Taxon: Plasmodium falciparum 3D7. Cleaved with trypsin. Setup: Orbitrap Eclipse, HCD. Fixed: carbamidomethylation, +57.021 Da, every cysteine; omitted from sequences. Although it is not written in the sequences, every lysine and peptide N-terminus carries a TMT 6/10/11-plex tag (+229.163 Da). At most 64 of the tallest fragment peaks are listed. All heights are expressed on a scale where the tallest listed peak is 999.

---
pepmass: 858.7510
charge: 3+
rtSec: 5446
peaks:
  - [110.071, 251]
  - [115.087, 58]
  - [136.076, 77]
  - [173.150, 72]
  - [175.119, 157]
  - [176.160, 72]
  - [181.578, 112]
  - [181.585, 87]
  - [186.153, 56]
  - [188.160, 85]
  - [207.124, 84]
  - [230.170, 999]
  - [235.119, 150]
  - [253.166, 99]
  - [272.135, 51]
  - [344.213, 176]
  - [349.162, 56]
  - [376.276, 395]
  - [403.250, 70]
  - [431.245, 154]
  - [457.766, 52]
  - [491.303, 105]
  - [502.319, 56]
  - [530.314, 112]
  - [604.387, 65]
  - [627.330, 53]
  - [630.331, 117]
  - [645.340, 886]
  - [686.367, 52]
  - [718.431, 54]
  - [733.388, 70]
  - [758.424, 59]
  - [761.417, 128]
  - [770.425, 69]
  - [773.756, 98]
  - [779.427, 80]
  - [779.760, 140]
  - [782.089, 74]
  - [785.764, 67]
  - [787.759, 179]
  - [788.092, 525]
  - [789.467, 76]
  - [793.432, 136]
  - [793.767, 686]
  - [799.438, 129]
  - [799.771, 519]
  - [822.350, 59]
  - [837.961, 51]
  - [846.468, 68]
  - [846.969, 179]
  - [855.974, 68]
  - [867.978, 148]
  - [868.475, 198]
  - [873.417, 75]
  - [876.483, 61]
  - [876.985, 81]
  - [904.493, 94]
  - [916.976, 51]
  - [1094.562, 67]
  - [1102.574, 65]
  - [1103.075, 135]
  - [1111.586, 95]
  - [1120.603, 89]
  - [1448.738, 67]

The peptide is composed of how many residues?
The peptide has 19 residues.

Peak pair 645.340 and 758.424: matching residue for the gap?
Taking the difference yields 113.084, in agreement with leucine or isoleucine (L/I), residue mass 113.084.

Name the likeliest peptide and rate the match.
NSVDIRS[Phospho]IAS[Phospho]IRNEINNNR
Reliability: confident, 99%

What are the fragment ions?
175.119: y1
230.170: whole tag
272.135: y2-NH3
344.213: b1
403.250: a2
431.245: b2
457.766: b6 2+
502.319: a3
530.314: b3
627.330: b4-H2O
630.331: y5
645.340: b4
758.424: b5
822.350: y13-NH3 2+
873.417: y7
1094.562: b17-H3PO4 2+

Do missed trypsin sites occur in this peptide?
2 (after R6 and R12).

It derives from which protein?
TMEM121 domain-containing protein, putative (PF3D7_0216800, O96246), residues 335 to 353.

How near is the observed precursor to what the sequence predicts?
The m/z should be 858.7511 in theory, so the error is -0.1 ppm.

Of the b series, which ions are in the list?
b1, b2, b3, b4, b5 and b6.